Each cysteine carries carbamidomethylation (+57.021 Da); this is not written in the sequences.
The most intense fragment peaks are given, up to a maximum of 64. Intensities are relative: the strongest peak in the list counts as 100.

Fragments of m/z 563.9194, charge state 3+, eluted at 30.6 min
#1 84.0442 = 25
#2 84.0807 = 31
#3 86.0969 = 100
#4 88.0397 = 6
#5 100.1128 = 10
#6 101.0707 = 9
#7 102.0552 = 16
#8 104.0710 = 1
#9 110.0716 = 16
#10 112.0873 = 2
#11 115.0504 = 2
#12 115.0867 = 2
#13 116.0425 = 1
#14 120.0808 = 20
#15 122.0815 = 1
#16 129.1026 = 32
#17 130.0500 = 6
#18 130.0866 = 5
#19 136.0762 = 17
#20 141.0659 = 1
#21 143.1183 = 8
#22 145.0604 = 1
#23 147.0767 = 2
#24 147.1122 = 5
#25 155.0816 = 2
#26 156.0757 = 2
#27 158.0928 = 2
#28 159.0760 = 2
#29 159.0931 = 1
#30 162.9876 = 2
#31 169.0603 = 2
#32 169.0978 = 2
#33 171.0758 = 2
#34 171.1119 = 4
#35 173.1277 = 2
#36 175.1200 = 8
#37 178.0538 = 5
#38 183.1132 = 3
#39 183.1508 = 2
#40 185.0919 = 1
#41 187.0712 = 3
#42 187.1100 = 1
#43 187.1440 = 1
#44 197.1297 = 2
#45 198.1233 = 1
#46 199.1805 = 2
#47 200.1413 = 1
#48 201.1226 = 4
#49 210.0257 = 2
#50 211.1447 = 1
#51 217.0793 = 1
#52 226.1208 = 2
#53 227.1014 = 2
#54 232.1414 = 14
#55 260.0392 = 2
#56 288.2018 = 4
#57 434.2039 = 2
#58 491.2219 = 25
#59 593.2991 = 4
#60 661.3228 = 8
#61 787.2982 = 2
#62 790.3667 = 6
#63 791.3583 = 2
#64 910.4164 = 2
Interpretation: GGGGSGQDNGLEGLGSDGR
Match probability: 90%
Precursor error: +0.8 ppm; Bond coverage: 8 of 18; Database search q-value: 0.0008; Protein's organism: Mus musculus; Precursor neutral mass: 1688.736 Da; Residues the ladder does not order: G3-G10, G13-L14, S16-D17
Fragment ions: 86.0969 = Imm-L/I, 491.2219 = y5, 84.0442 = Imm-E-H2O, 102.0552 = Imm-E, 232.1414 = y2, 101.0707 = Imm-Q, 661.3228 = y7, 175.1200 = y1, 88.0397 = Imm-D, 790.3667 = y8, 434.2039 = y4, 787.2982 = b10, 115.0504 = b2, 112.0873 = Imm-R-NH3, 158.0928 = y1-NH3

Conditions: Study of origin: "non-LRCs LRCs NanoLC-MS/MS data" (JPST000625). Sampled organism(s): Mus musculus. The sample: material: neural progenitor cells (CD133+CD24–), lateral ganglionic eminence; genotype: Tet-on H2B-GFP transgenic; treatment: doxycycline pulse at E9.5; time: embryonic day 17.5. The proteins were cleaved with trypsin. Instrument | Q Exactive.